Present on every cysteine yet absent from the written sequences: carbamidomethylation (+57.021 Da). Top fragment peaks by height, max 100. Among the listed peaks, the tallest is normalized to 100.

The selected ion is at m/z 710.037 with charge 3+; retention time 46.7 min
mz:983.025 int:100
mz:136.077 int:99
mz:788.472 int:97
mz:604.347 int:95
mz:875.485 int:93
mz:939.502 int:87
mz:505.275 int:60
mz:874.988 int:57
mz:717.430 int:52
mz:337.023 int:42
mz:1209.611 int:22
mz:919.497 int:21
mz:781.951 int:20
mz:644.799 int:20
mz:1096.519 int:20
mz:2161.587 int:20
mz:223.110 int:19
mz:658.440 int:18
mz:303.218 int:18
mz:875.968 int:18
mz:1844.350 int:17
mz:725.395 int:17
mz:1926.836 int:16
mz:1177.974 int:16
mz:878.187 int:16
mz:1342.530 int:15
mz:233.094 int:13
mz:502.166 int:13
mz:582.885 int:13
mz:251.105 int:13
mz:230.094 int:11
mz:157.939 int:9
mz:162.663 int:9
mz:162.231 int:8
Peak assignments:
y2 303.218
y4 505.275
y5 604.347
y6 717.430
y7 788.472
y8 919.497
y12++ 725.395
y13++ 781.951
y15++ 874.988
y16++ 939.502
y17++ 983.025
b2 251.105
b9 1096.519
b10 1209.611
b2-H2O 233.094
a2 223.110
imm(Y) 136.077
y15++ isotope 875.485
Peptide: YSEGEIRFNLMAIVSDRK, probability 99%
Theoretical neutral mass: 2127.0783 Da
Explained intensity: 78%
Measured neutral mass: 2127.089 Da

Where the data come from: Sample from Homo sapiens. Proteins were cut into peptides with trypsin. Fragmented by HCD.